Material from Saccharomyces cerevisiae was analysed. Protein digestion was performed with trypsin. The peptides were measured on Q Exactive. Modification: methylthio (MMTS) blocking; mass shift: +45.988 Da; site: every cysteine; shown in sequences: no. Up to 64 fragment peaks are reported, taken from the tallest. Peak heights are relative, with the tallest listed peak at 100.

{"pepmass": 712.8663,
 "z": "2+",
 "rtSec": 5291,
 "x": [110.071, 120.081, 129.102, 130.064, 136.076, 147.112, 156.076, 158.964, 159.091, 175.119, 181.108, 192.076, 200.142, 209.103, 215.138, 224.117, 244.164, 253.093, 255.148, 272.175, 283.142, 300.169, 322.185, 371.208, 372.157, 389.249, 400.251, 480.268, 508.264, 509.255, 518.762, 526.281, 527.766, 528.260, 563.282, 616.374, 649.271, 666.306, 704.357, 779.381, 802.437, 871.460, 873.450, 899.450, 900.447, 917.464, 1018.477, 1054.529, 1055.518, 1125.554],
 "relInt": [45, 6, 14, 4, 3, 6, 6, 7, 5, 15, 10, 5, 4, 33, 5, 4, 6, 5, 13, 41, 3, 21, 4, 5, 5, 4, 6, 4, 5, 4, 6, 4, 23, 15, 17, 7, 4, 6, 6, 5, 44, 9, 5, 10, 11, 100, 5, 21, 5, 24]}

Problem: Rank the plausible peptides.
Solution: WLAHN[+0.9840]GEINTLR [almost certain]

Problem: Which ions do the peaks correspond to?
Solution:
m/z 110.071: imm(H)
m/z 159.091: imm(W)
m/z 175.119: y1
m/z 181.108: int(AH-CO)
m/z 209.103: int(AH)
m/z 215.138: int(TL)
m/z 253.093: int(HN[+0.9840])
m/z 272.175: a2
m/z 300.169: b2
m/z 322.185: int(LAH)
m/z 371.208: b3
m/z 389.249: y3
m/z 480.268: a4
m/z 508.264: b4
m/z 518.762: y9-H2O 2+
m/z 527.766: y9 2+
m/z 563.282: y10 2+
m/z 616.374: y5
m/z 704.357: parent-NH3 2+
m/z 802.437: y7
m/z 899.450: y8-H2O
m/z 900.447: y8-NH3
m/z 917.464: y8
m/z 1018.477: b9-H2O
m/z 1054.529: y9
m/z 1125.554: y10